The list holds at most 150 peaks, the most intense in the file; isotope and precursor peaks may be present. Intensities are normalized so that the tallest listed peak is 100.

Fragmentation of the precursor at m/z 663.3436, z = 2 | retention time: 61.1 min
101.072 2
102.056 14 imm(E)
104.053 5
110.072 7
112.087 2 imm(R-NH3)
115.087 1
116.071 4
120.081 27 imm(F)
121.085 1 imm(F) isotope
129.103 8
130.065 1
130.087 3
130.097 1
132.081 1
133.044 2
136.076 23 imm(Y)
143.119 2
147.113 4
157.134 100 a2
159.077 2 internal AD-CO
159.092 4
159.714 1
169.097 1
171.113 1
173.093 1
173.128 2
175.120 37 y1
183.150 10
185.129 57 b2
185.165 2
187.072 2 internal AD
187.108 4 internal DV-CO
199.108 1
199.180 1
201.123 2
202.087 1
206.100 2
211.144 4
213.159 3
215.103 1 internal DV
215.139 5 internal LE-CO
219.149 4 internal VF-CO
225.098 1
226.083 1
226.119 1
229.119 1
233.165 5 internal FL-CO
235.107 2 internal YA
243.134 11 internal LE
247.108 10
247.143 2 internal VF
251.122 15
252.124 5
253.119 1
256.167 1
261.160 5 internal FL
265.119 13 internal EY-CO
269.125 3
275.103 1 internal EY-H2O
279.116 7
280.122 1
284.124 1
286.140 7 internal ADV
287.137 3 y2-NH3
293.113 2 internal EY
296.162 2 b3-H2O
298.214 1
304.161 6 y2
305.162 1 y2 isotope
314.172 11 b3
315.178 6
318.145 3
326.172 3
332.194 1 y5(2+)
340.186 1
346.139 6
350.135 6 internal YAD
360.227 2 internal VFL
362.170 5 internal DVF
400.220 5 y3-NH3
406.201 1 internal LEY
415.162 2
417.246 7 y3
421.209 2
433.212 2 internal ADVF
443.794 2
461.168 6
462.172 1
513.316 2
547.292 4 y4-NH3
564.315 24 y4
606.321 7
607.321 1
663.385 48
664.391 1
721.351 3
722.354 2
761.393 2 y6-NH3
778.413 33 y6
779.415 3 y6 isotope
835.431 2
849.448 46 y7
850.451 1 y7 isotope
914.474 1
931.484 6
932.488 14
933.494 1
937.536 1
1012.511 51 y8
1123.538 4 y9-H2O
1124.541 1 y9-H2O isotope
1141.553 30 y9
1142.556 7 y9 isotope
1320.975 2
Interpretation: ALEYADVFLER (99%)
Mods: none
Backbone bonds with an ion: 9 of 10
Precursor neutral mass: 1324.673 Da
Residues whose order the peaks leave open: A1-L2

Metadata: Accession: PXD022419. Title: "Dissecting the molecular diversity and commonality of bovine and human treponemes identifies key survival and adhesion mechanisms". Sample conditions: material: cell pellet. Digestion enzyme: trypsin. The data come from Q Exactive.